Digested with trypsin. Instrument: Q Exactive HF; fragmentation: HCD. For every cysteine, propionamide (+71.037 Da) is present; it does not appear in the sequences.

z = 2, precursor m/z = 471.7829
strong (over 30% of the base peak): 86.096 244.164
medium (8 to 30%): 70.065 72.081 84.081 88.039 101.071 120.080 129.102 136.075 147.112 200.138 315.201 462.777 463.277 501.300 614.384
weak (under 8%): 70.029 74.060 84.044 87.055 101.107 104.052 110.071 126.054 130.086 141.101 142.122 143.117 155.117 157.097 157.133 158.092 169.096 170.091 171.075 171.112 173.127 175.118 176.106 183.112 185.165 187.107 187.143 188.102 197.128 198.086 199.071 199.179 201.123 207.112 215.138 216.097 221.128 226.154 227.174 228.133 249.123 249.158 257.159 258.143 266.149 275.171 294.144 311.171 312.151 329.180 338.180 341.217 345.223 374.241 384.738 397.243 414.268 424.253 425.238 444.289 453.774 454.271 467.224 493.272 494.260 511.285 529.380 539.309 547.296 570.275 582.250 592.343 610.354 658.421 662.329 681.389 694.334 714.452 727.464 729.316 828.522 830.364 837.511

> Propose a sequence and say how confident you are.
1. QSLLSVAPK [99%]

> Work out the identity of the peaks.
70.07 (imm P) | 72.08 (imm V) | 84.04 (imm Q-NH3) | 84.08 (imm K-NH3) | 86.10 (imm L/I) | 101.07 (a1) | 101.11 (imm K) | 129.10 (y1-H2O) | 130.09 (y1-NH3) | 141.10 (int. AP-CO) | 143.12 (int. VA-CO) | 147.11 (y1) | 169.10 (int. AP) | 171.11 (int. VA) | 173.13 (int. SL-CO) | 183.11 (int. SL-H2O) | 187.11 (int. SV) | 188.10 (a2) | 198.09 (b2-H2O) | 199.07 (b2-NH3) | 199.18 (int. LL-CO) | 201.12 (int. SL) | 216.10 (b2) | 226.15 (y2-H2O) | 227.17 (int. LL) | 244.16 (y2) | 258.14 (int. SVA) | 311.17 (b3-H2O) | 312.15 (b3-NH3) | 315.20 (y3) | 329.18 (b3) | 397.24 (y4-NH3) | 414.27 (y4) | 424.25 (b4-H2O) | 425.24 (b4-NH3) | 462.78 (prec-H2O++) | 463.28 (prec-H2O++ 13C) | 501.30 (y5) | 511.29 (b5-H2O) | 610.35 (b6-H2O) | 614.38 (y6) | 681.39 (b7-H2O) | 727.46 (y7)